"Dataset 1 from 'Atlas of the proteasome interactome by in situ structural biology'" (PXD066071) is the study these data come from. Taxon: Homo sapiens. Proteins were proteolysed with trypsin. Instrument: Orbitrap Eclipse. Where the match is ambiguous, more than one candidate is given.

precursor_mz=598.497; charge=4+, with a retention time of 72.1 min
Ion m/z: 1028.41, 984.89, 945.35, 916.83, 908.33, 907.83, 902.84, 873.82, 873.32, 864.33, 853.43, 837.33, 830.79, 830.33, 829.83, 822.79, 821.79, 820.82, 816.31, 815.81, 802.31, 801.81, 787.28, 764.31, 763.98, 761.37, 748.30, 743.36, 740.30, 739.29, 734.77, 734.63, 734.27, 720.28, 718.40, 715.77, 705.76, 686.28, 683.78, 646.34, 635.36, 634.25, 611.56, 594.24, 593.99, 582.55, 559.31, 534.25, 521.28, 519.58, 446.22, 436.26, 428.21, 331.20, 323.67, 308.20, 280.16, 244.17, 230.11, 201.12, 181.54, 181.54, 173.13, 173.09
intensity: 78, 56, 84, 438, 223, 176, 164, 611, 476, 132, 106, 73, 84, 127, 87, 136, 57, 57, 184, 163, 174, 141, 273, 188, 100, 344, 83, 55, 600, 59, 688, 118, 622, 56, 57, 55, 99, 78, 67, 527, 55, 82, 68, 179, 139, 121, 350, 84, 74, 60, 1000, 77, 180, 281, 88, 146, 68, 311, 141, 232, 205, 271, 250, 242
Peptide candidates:
- TAYSYFYEAFEGYDSIDSPK + a calcium ion in place of two protons (+37.947 Da) (site open) (90%)
Organism: Homo sapiens
Assigned peaks: 173.09: b2, 244.17: y2, 280.16: y5++, 323.67: y6++, 331.20: y3, 428.21: y4-H2O, 446.22: y4, 559.31: y5, 593.99: precursor-H2O++++, 594.24: precursor-NH3++++, 646.34: y6, 739.29: y13-H2O++, 743.36: y7-H2O, 748.30: y13++, 761.37: y7, 820.82: y14-H2O++, 829.83: y14++, 830.33: y14++ isotope, 984.89: y16++, 1028.41: y17++